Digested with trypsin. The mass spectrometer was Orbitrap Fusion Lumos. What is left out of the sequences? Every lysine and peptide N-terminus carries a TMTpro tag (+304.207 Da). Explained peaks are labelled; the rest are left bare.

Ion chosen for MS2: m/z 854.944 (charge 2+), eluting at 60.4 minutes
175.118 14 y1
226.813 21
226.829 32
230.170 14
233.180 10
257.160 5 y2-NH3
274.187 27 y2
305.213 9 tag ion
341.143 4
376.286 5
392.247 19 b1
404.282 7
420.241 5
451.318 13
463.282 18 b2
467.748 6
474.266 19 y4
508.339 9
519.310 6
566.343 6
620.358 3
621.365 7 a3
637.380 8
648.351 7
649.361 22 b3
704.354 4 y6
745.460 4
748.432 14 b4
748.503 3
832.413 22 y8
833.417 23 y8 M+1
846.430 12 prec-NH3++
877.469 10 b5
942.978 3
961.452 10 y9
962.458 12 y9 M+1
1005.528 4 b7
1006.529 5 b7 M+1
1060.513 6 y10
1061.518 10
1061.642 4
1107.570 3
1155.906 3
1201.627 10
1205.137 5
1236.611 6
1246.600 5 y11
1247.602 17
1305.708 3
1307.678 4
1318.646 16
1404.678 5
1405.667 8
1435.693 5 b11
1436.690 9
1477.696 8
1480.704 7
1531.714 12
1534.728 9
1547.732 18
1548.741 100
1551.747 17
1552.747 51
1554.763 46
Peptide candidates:
  SAWVEGATEAEVR 99%
PTMs: only the fixed ones
Elemental formula: C68[13C]7H118N18[15N]2O25
Monoisotopic mass: 1707.8753 Da
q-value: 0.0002
Neutral mass: 1707.873 Da
Residues the ladder does not order: G6-A7, T8-E9, A10-E11